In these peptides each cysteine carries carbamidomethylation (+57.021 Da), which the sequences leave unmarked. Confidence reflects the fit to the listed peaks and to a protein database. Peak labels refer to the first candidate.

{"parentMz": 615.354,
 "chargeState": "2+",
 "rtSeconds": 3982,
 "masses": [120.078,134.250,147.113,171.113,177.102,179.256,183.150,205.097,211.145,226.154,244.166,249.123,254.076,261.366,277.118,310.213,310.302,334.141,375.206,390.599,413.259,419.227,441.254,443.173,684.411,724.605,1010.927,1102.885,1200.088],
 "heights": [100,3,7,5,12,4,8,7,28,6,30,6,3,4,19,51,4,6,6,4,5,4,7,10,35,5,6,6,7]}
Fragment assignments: 310.213 = internal-VPL | 684.411 = y6 | 244.166 = y2 | 211.145 = internal-PL | 277.118 = internal-FE | 177.102 = internal-GF-CO | 183.150 = internal-PL-CO | 147.113 = y1 | 205.097 = internal-GF | 441.254 = internal-PLVM | 226.154 = y2-H2O | 334.141 = internal-GFE | 375.206 = y3 | 249.123 = internal-FE-CO | 171.113 = b2
Top candidate: LGFEVPLVMPK
P(correct): 99%
PTMs: none | Calculated monoisotopic mass: 1228.6890 Da | Cleavages seen: 5 of 10 | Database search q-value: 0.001 | Order not fixed by the main ion series: L1-G2, F3-V5, P6-V8

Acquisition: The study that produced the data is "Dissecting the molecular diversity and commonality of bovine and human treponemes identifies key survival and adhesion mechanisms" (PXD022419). Sample details: material: cell pellet. Cleavage enzyme: trypsin. Spectra were acquired on Q Exactive.